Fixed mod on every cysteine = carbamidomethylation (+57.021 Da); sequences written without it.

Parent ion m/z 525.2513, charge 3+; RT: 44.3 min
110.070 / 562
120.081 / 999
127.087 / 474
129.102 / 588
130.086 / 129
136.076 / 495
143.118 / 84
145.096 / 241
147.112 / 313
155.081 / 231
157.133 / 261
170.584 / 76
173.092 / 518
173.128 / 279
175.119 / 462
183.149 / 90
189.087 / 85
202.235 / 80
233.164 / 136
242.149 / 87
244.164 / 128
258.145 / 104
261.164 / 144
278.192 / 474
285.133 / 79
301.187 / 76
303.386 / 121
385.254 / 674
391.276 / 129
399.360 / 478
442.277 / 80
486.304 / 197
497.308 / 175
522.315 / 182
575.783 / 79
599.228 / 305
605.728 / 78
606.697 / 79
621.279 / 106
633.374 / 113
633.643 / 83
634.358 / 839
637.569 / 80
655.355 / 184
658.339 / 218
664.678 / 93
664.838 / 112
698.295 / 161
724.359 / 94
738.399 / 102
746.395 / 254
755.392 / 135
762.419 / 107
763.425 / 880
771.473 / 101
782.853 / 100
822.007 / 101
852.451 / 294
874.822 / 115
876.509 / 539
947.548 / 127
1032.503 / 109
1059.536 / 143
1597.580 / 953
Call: SEMHNVENFTPLR [near certain, 99%]
Modified residues: none
Precursor error: -2.2 ppm
Intensity explained: 22%
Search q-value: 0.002
Neutral mass: 1572.732 Da
Order taken from the database: S1-N5, E7-N8, P11-L12
Annotation:
| m/z | ion |
|---|---|
| 110.070 | immonium H |
| 120.081 | immonium F |
| 175.119 | y1 |
| 189.087 | a2 |
| 385.254 | y3 |
| 486.304 | y4 |
| 599.228 | b5 |
| 633.374 | y5 |
| 698.295 | b6 |

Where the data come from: This one is from Schistosoma mansoni. Conditions of this sample: material: esophageal fragment of adult worm; time: adult, 45 days after mouse infection. Cleaved with trypsin. Analysis was carried out on Q Exactive HF.